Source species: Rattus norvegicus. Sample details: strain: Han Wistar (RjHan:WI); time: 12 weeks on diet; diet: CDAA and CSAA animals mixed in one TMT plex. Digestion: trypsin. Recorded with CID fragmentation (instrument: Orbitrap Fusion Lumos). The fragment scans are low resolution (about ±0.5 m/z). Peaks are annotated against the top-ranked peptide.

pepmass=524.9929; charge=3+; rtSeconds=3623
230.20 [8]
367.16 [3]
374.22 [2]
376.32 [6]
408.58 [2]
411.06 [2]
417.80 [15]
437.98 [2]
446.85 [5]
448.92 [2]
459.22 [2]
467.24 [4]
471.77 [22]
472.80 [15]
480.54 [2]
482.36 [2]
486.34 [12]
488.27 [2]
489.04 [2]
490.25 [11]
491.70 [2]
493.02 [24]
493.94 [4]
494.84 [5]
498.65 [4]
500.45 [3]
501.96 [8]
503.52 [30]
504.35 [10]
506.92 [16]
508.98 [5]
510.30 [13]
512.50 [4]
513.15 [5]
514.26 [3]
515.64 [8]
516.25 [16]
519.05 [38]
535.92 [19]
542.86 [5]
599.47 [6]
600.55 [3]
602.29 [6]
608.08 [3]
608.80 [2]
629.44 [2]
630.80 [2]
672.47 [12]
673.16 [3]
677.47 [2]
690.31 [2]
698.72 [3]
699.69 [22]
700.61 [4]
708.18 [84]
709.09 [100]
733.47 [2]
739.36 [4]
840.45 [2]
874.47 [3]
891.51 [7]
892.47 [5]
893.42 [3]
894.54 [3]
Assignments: b2 at 374.22; y1 at 376.32; y3++ at 417.80; y4++ at 486.34; b3 at 503.52; b3 13C at 504.35; precursor-H2O+++ at 519.05; y5++ at 535.92; b7++ at 599.47; b4 at 602.29; b5 at 739.36; b6 at 840.45
Top hit: [+229.1629]-GSEVHTK[+229.1629]K[+229.1629]
Confidence in the match: 0.99
PTMs: a TMT 6/10/11-plex tag on the N-terminus, a TMT 6/10/11-plex tag on K7 and a TMT 6/10/11-plex tag on K8
Molecular formula: C61[13C]12H124N15[15N]3O19
Calculated mass: 1571.9604 Da
Precursor mass error: -2.2 ppm
Intensity explained: 24%
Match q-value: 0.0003
Precursor neutral mass: 1571.957 Da